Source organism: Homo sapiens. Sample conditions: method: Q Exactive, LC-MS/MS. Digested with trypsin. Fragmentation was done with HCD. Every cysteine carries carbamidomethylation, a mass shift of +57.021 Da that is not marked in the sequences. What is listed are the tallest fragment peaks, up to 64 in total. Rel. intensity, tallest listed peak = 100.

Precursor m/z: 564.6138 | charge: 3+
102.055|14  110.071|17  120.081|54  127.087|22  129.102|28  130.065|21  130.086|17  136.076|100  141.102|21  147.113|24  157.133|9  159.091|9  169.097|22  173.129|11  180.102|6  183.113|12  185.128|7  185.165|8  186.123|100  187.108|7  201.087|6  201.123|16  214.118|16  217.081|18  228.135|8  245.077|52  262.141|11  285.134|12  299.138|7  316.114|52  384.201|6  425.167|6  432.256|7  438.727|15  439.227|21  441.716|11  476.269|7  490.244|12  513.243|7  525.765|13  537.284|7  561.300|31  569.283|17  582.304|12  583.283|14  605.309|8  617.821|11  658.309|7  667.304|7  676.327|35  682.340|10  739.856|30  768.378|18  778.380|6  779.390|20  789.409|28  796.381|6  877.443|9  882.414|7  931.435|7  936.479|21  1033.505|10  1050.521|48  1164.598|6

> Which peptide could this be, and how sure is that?
NVDEAINFIN(deam)EREK (secure, 99%)

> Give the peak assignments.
[(102.055, "imm E"), (120.081, "imm F"), (129.102, "y(1)-H2O"), (130.086, "y(1)-NH3"), (147.113, "y(1)"), (157.133, "int AI-CO"), (185.128, "int AI"), (186.123, "a(2)"), (201.087, "int EA"), (214.118, "b(2)"), (217.081, "int DE-CO"), (228.135, "int IN"), (245.077, "int DE"), (316.114, "int DEA"), (432.256, "y(3)"), (525.765, "y(8)^2"), (561.300, "y(4)"), (582.304, "y(9)^2"), (617.821, "y(10)^2"), (658.309, "y(5)-H2O"), (676.327, "y(5)"), (682.340, "y(11)^2"), (739.856, "y(12)^2"), (789.409, "y(6)"), (936.479, "y(7)"), (1033.505, "y(8)-NH3"), (1050.521, "y(8)")]

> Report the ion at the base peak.
That peak, m/z 186.123, is a(2): the first 2 residues (NV), charge 1+, minus CO.

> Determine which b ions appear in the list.
b2.

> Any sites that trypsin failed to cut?
The enzyme failed to cut after R12, giving a count of 1.